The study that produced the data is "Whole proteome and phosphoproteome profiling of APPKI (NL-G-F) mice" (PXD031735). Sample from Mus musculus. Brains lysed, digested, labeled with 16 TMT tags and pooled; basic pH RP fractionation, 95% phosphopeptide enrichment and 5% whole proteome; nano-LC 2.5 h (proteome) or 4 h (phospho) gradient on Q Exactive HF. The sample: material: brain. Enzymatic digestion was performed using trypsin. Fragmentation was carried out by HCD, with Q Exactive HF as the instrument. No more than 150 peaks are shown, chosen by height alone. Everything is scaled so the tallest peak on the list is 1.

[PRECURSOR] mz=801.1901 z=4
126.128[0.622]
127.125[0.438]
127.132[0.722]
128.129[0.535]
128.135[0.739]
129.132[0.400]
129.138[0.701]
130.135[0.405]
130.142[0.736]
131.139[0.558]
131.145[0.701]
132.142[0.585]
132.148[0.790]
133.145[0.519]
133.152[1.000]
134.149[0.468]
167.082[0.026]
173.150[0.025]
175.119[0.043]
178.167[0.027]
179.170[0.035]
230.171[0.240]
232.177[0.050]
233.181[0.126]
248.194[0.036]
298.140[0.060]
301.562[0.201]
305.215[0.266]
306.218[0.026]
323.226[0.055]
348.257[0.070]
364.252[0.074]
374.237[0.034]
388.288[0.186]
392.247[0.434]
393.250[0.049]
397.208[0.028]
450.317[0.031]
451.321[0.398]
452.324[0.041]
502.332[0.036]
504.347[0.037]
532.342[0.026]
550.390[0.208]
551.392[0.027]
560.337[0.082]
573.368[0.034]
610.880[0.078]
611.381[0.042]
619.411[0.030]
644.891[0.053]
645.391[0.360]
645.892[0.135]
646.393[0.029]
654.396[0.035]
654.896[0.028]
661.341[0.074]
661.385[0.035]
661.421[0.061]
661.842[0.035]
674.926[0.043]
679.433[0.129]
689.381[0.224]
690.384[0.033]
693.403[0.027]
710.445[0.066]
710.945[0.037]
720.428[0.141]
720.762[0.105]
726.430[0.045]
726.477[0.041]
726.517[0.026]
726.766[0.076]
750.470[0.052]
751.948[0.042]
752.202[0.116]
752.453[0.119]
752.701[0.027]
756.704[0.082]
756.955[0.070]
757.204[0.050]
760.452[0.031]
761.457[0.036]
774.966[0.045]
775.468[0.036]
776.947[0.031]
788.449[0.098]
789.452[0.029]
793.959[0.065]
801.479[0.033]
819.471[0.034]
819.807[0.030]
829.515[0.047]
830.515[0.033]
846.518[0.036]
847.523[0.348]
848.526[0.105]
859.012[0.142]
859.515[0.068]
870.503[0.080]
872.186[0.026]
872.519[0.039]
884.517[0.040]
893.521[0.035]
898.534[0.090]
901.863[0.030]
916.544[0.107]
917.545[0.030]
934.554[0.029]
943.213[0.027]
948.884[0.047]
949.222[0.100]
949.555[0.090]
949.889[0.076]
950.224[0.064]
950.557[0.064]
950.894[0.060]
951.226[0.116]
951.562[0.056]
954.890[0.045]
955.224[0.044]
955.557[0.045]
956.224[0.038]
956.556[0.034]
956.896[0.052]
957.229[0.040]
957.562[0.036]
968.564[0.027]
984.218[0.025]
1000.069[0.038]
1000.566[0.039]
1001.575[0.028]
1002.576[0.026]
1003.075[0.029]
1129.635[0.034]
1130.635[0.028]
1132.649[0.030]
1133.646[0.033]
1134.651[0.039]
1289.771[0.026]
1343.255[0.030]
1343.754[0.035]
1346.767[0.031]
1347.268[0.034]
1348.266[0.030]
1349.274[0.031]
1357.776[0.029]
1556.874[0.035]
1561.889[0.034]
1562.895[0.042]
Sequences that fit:
1) [TMTpro]-SPAEVK[TMTpro]S[Phospho]PAEAK[TMTpro]S[Phospho]PAEVK[TMTpro], confident
Modified residues: a TMTpro tag on the N-terminus, a TMTpro tag on K6, phosphorylation on S7, a TMTpro tag on K12, phosphorylation on S13 and a TMTpro tag on K18
Theoretical neutral mass: 3200.7241 Da
Precursor mass error: +2.2 ppm
Share of listed intensity explained: 75%
Bonds covered: 10 of 17
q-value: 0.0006
Protein: Neurofilament heavy polypeptide (Nefh, P19246)
Measured neutral mass: 3200.731 Da
Order not shown by the fragments: P2-A3, S7-S13
Peak identities: 451.321 is y1; 550.390 is y2; 679.433 is y3; 750.470 is y4; 847.523 is y5; 661.341 is y12^3+; 392.247 is b1; 560.337 is b3; 689.381 is b4; 788.449 is b5; 610.880 is b6^2+; 661.421 is y3-H2O; 829.515 is y5-H2O; 916.544 is y6-H3PO4; 674.926 is y7-H3PO4^2+; 710.445 is y8-H3PO4^2+; 774.966 is y9-H3PO4^2+; 859.012 is y11-H3PO4^2+; 1289.771 is b7-H3PO4; 645.391 is b7-H3PO4^2+; 793.959 is b10-H3PO4^2+; 364.252 is a1; 532.342 is a3; 661.385 is a4; 760.452 is a5; 298.140 is internal-PAE; 397.208 is internal-PAEV; 504.347 is internal-AK[TMTpro]; 801.479 is internal-PAEAK[TMTpro]; 305.215 is tag ion; 126.128 is reporter; 127.125 is reporter; 127.132 is reporter; 128.129 is reporter; 128.135 is reporter; 129.132 is reporter; 129.138 is reporter; 130.135 is reporter; 130.142 is reporter; 131.139 is reporter; 131.145 is reporter; 132.142 is reporter; 132.148 is reporter; 133.145 is reporter; 133.152 is reporter; 134.149 is reporter; 306.218 is tag ion isotope; 393.250 is b1 isotope; 452.324 is y1 isotope; 551.392 is y2 isotope; 611.381 is b6^2+ isotope; 645.892 is b7-H3PO4^2+ isotope; 646.393 is b7-H3PO4^2+ 2nd isotope; 690.384 is b4 isotope; 710.945 is y8-H3PO4^2+ isotope; 775.468 is y9-H3PO4^2+ isotope; 789.452 is b5 isotope; 830.515 is y5-H2O isotope; 848.526 is y5 isotope; 859.515 is y11-H3PO4^2+ isotope; 917.545 is y6-H3PO4 isotope